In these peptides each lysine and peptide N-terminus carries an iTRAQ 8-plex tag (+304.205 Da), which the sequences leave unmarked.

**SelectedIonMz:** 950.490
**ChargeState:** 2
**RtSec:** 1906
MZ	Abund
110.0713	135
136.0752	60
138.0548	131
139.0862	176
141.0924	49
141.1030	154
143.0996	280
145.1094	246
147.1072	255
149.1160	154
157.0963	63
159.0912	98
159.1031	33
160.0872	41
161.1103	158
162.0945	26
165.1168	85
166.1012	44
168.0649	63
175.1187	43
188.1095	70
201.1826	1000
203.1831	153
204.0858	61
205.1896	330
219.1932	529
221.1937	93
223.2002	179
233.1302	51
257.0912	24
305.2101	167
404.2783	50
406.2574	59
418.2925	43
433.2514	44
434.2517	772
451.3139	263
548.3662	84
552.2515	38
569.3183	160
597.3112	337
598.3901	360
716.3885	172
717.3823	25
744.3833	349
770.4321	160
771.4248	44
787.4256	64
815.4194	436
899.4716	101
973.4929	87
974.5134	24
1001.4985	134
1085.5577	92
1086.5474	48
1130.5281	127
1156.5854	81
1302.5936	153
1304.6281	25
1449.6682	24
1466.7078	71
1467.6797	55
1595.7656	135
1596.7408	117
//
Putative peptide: EYFAWEGDFK (secure)
Modified residues: only the fixed ones
Formula: C77[13C]14H126N18[15N]2O24
Theoretical neutral mass: 1898.9664 Da
Cleavages seen: 8 of 9
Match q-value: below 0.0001
Protein match: Eukaryotic translation elongation factor 1 gamma (A0A3Q1EUH8)
Taxon: Acanthochromis polyacanthus
Assignments: 451.3139 [y1]; 598.3901 [y2]; 770.4321 [y4]; 899.4716 [y5]; 1085.5577 [y6]; 1156.5854 [y7]; 1466.7078 [y9]; 434.2517 [b1]; 597.3112 [b2]; 744.3833 [b3]; 815.4194 [b4]; 1001.4985 [b5]; 1130.5281 [b6]; 1302.5936 [b8]; 1449.6682 [b9]; 406.2574 [a1]; 569.3183 [a2]; 716.3885 [a3]; 787.4256 [a4]; 136.0752 [Imm-Y]; 159.0912 [Imm-W]; 305.2101 [whole tag]

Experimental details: Derived from Acanthochromis polyacanthus. The sample: material: whole brain; time: juvenile, 5 weeks old; extract: protein, tryptic peptides, SCX fractionated; mixed channels: control and elevated CO2 (short-term, long-term, inter-generational) for sensitive and tolerant parental phenotypes. enzyme=trypsin. Spectra were acquired on Q Exactive HF.